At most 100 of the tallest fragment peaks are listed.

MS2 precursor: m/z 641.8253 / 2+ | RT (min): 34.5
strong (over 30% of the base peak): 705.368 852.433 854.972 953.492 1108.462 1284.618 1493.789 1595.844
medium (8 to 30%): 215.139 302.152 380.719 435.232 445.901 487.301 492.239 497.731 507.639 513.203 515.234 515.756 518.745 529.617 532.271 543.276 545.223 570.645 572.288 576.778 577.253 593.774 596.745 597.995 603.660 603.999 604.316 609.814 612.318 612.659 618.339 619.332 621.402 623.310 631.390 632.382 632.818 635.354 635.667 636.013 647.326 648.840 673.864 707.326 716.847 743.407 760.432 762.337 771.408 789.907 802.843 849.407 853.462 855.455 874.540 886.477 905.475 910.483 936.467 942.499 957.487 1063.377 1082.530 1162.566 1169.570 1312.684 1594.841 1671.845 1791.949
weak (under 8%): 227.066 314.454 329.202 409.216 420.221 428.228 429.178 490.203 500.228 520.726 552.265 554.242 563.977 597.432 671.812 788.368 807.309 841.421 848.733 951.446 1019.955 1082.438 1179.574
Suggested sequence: LSETFSMAVAAR 99%
PTMs: none; Formula: C55H91N15O18S; Calculated monoisotopic mass: 1281.6387 Da; Mass error: -2.1 ppm; Neutral mass: 1281.636 Da; Stretches of unproven order: A8-R12
Peaks accounted for: y7 (705.368), y8 (852.433), y9 (953.492), y11 (1169.570), y6 (618.339), y10 (1082.530), precursor-H2O++ (632.818), y5 (487.301), y11-NH3++ (576.778), int MAV (302.152), y9-NH3 (936.467)
Further peaks fit a co-eluting peptide: ITITFKDETLENTIKR (3+), giving b2 (215.139), y5 (631.390), y6 (760.432), y12 (1493.789), y13 (1594.841)

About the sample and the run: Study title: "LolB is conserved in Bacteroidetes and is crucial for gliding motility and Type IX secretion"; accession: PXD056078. The biological source of the sample is Flavobacterium johnsoniae. The sample was digested using trypsin. Spectrometer: timsTOF Pro.